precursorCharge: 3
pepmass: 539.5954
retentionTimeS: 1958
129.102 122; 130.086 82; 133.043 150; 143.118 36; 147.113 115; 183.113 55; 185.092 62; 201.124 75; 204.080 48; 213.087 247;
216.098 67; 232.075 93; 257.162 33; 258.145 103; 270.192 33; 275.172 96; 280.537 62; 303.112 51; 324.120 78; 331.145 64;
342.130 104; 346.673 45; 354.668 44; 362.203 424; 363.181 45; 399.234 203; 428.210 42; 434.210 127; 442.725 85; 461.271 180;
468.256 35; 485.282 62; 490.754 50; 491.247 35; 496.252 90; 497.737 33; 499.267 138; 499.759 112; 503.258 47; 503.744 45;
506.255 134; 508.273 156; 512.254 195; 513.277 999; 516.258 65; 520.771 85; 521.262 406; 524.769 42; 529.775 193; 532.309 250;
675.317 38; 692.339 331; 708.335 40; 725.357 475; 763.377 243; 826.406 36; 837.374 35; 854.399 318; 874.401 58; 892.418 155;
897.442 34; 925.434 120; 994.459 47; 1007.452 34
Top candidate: RLENPDEAC(cam)AVSQK (very high)
Calculated monoisotopic mass: 1615.7624 Da | Observed mass: 1615.764 Da | Cleavage: one end was not made by the enzyme | Residues the ladder does not order: R1-L2
Assignments:
ion	m/z
y1 +K	147.113
y2 +Q	275.172
y3 +S	362.203
y4 +V	461.271
y5 +A	532.309
y6 +C(cam)	692.339
y6^2+	346.673
y7 +A	763.377
y8 +E	892.418
y9 +D	1007.452
b2 +RL	270.192
b3 +E	399.234
b4 +N	513.277
b6 +PD	725.357
b6^2+	363.181
b7 +E	854.399
b8 +A	925.434
y1-H2O	129.102
y1-NH3	130.086
y2-H2O	257.162
y2-NH3	258.145
y6-NH3	675.317
y8-H2O	874.401
b4-NH3	496.252
b6-NH3	708.335
b6-NH3^2+	354.668
b7-NH3	837.374
a4	485.282
a7	826.406
a8	897.442
int(PD-CO)	185.092
int(AC(cam)-CO)	204.080
int(PD)	213.087
int(SQ)	216.098
int(AC(cam))	232.075
int(AC(cam)A)	303.112
int(PDE-H2O)	324.120
int(C(cam)AV)	331.145
int(PDE)	342.130
imm. C(cam)	133.043

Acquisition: Protease used: trypsin. Instrument: Orbitrap Exploris 480; fragmentation: HCD.